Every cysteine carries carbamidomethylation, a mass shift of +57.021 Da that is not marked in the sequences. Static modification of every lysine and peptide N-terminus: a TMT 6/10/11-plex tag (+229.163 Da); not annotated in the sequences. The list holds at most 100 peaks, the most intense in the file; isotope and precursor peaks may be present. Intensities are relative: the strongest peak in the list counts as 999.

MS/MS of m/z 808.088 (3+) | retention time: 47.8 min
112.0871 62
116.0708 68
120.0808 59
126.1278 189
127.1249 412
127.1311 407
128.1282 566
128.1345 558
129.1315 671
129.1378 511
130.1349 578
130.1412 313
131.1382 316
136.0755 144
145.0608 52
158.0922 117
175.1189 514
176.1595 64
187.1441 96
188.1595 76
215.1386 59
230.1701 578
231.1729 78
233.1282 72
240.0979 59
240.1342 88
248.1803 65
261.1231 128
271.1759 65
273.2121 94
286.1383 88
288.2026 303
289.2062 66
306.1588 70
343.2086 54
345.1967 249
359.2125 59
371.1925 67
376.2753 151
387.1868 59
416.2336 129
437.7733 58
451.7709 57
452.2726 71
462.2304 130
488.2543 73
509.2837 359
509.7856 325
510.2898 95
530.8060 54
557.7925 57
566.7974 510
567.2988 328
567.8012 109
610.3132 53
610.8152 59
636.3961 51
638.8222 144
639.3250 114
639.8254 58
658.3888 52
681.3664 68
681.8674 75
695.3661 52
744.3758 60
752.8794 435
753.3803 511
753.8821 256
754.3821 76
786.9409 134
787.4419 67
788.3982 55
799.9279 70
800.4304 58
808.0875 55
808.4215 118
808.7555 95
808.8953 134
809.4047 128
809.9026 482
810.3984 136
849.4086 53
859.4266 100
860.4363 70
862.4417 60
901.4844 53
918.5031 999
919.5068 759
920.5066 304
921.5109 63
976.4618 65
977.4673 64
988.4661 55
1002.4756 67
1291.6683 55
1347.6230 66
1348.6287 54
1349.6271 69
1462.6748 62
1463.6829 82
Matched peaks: 175.1189: y_1, 288.2026: y_2, 658.3888: y_5, 918.5031: y_7, 345.1967: b_1, 416.2336: b_2, 451.7709: b_4^2+, 509.2837: b_5^2+, 566.7974: b_6^2+, 610.3132: b_7^2+, 638.8222: b_8^2+, 695.3661: b_9^2+, 752.8794: b_10^2+, 158.0922: y_1-17, 271.1759: y_2-17, 901.4844: y_7-17, 557.7925: b_6-18^2+, 808.0875: parent^3+, 145.0608: internal-SG, 233.1282: internal-PY-28, 261.1231: internal-PY, 286.1383: internal-GLD, 371.1925: internal-IQE, 112.0871: Imm-R-17, 136.0755: Imm-Y, 230.1701: intact tag, 126.1278: reporter, 127.1249: reporter, 127.1311: reporter, 128.1282: reporter, 128.1345: reporter, 129.1315: reporter, 129.1378: reporter, 130.1349: reporter, 130.1412: reporter, 131.1382: reporter, 231.1729: intact tag isotope, 289.2062: y_2 isotope, 509.7856: b_5^2+ isotope, 510.2898: b_5^2+ 2nd isotope, 567.2988: b_6^2+ isotope, 567.8012: b_6^2+ 2nd isotope, 610.8152: b_7^2+ isotope, 639.3250: b_8^2+ isotope, 639.8254: b_8^2+ 2nd isotope, 753.3803: b_10^2+ isotope, 753.8821: b_10^2+ 2nd isotope, 754.3821: b_10^2+ 3rd isotope, 808.4215: parent^3+ isotope, 808.7555: parent^3+ 2nd isotope, 919.5068: y_7 isotope, 920.5066: y_7 2nd isotope, 921.5109: y_7 3rd isotope
Interpretation: DAKEDDSGLDPYIQELR
P(correct): 0.99
Formula: C99[13C]8H170N24[15N]2O37
Calculated mass: 2421.2429 Da
Cleavages seen: 12 of 16
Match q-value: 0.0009
From protein: Uroporphyrinogen-III synthase (Uros, P51163)
Residues: 8-24
Species: Mus musculus
Residues the ladder does not order: K3-E4, P11-Y12, I13-E15

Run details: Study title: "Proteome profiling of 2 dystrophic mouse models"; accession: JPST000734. Species of origin: Mus musculus. Protease for the digest: trypsin. Note that the data were acquired on Q Exactive with HCD fragmentation.